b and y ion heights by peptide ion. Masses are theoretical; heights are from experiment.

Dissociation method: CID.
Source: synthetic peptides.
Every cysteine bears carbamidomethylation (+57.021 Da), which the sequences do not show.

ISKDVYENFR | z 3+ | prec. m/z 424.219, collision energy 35
> 161.597 1 y2^2+
> 165.113 1 b3^2+
> 175.119 4 y1
> 201.123 4 b2
> 218.619 2 y3^2+
> 272.160 1 b5^2+
> 283.140 2 y4^2+
> 322.187 13 y2
> 329.218 1 b3
> 353.692 9 b6^2+
> 364.672 6 y5^2+
> 418.213 22 b7^2+
> 436.230 13 y3
> 444.245 1 b4
> 471.719 1 y7^2+
> 535.767 10 y8^2+
> 543.314 5 b5
> 548.769 1 b9^2+
> 565.273 13 y4
> 579.283 100 y9^2+
> 706.377 4 b6
> 728.336 2 y5
> 827.405 1 y6
> 835.420 1 b7
> 942.432 1 y7

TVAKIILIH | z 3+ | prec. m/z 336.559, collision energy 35
> 156.077 4 y1
> 191.626 1 y3^2+
> 201.123 15 b2
> 248.168 1 y4^2+
> 257.173 1 b5^2+
> 269.161 2 y2
> 272.160 1 b3
> 304.710 4 y5^2+
> 313.715 3 b6^2+
> 368.758 1 y6^2+
> 370.257 1 b7^2+
> 382.245 8 y3
> 400.255 1 b4
> 404.276 100 y7^2+
> 453.810 9 y8^2+
> 495.329 3 y4
> 513.340 1 b5
> 608.413 5 y5
> 626.424 1 b6
> 739.508 1 b7

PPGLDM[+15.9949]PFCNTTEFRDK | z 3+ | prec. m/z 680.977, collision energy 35
> 195.113 1 b2
> 252.134 1 b3
> 262.140 2 y2
> 283.158 7 y4^2+
> 347.680 8 y5^2+
> 365.218 3 b4
> 398.203 12 y6^2+
> 418.241 8 y3
> 448.727 15 y7^2+
> 480.245 50 b5
> 505.749 17 y8^2+
> 565.309 35 y4
> 585.764 19 y9^2+
> 627.281 100 b6
> 694.352 38 y5
> 707.825 45 y11^2+
> 724.333 3 b7
> 781.342 88 y12^2+
> 795.400 75 y6
> 838.856 23 y13^2+
> 871.402 39 b8
> 890.395 22 b15^2+
> 895.398 9 y14^2+
> 896.447 38 y7
> 923.909 39 y15^2+
> 947.909 36 b16^2+
> 972.435 79 y16^2+
> 1010.490 30 y8
> 1031.432 20 b9
> 1145.475 9 b10
> 1170.521 17 y9
> 1246.523 3 b11
> 1317.589 1 y10
> 1414.642 3 y11
> 1476.613 4 b13
> 1561.677 1 y12